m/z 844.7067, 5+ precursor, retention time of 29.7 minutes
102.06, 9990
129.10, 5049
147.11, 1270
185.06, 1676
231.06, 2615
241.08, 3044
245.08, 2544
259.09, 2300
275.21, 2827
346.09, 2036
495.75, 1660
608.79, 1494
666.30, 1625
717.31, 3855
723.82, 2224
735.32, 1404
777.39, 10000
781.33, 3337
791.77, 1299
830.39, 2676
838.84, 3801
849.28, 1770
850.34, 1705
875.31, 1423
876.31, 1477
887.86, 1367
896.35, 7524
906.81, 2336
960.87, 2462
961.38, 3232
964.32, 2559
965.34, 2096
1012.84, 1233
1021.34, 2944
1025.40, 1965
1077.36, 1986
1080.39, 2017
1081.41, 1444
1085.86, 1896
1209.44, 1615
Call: QGEASEDLKEEDDDDDEEENDDDDEEEDDDDDDDKK (prob. 0.90)
Chemical formula: C159H231N41O94; Error: +9.8 ppm; Share of listed intensity explained: 72%; Bonds covered: 16 of 35; Source protein: Probable ribosome production factor 1 (CG6712, Q9VKB4); Protein positions: 56-91; Observed mass: 4218.497 Da
Peak labels: 102.06 imm(E), 129.10 y1-H2O+, 147.11 y1+, 231.06 int(DD), 241.08 int(EE-H2O), 245.08 int(ED), 259.09 int(EE), 275.21 y2+, 346.09 int(DDD), 717.31 y6-H2O+, 735.32 y6+, 781.33 b14++, 791.77 y13++, 838.84 b15++, 849.28 y14++, 850.34 y7+, 896.35 b16++, 906.81 y15++, 960.87 b17++, 961.38 b17++ 13C, 964.32 y16++, 1012.84 y17-NH3++, 1021.34 y17++, 1077.36 y18-NH3++, 1080.39 y9+, 1085.86 y18++, 1209.44 y10+

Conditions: The specimen is from Drosophila melanogaster. Cleaved with trypsin. Instrument: Q Exactive, HCD.